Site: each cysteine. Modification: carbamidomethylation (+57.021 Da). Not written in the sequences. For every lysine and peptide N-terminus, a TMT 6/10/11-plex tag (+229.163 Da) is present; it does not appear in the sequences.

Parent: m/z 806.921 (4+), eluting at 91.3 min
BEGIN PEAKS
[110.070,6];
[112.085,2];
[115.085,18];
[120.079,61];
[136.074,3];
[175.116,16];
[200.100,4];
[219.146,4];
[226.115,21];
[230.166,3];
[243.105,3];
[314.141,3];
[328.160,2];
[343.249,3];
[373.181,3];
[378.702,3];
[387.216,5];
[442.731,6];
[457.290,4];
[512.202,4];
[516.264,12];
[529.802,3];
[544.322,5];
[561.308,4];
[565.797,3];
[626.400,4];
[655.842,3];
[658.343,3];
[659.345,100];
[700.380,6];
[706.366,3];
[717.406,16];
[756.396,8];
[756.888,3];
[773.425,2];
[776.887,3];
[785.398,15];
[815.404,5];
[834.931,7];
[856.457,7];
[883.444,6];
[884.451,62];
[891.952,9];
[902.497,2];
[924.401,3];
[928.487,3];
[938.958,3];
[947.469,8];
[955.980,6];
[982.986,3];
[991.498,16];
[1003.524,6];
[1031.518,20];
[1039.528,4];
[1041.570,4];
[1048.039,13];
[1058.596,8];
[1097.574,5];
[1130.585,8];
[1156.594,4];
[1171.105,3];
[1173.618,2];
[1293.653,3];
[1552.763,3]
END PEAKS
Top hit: LNSDPQFVLAQNVGTTHDLLDICLRR
Est. probability: 99%
Chemical formula: C137[13C]4H231N40[15N]O43S; Calculated mass: 3223.6975 Da; Taxon: Mus musculus; Neutral mass: 3223.655 Da; Order taken from the database: L19-D21, I22-R25
Fragment matches:
175.116 → y1
717.406 → y5
1058.596 → y8
529.802 → y8++
1173.618 → y9
655.842 → y10++
706.366 → y11++
756.888 → y12++
785.398 → y13++
834.931 → y14++
891.952 → y15++
955.980 → y16++
991.498 → y17++
1048.039 → y18++
1097.574 → y19++
1171.105 → y20++
343.249 → b1
457.290 → b2
544.322 → b3
659.345 → b4
756.396 → b5
884.451 → b6
1031.518 → b7
1130.585 → b8
700.380 → y5-NH3
815.404 → y6-NH3
928.487 → y7-NH3
1041.570 → y8-NH3
1156.594 → y9-NH3
1293.653 → y10-NH3
1552.763 → y13-NH3
776.887 → y13-NH3++
883.444 → y15-NH3++
947.469 → y16-NH3++
982.986 → y17-NH3++
1039.528 → y18-NH3++
856.457 → a6
1003.524 → a7
200.100 → internal AQ
226.115 → internal PQ
243.105 → internal QN
314.141 → internal AQN
373.181 → internal PQF
110.070 → imm. H
112.085 → imm. R-NH3
120.079 → imm. F
230.166 → cleaved tag

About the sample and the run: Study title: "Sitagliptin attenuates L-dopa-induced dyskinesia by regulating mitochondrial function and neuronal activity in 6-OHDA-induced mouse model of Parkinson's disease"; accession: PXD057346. Sample species: Mus musculus. Conditions of this sample: run type: fraction series; material: striatum; mixed conditions: vehicle + L-dopa and sitagliptin + L-dopa; fraction: fraction 11. The sample was digested using trypsin. Spectra from Orbitrap Exploris 240, fragmentation method HCD.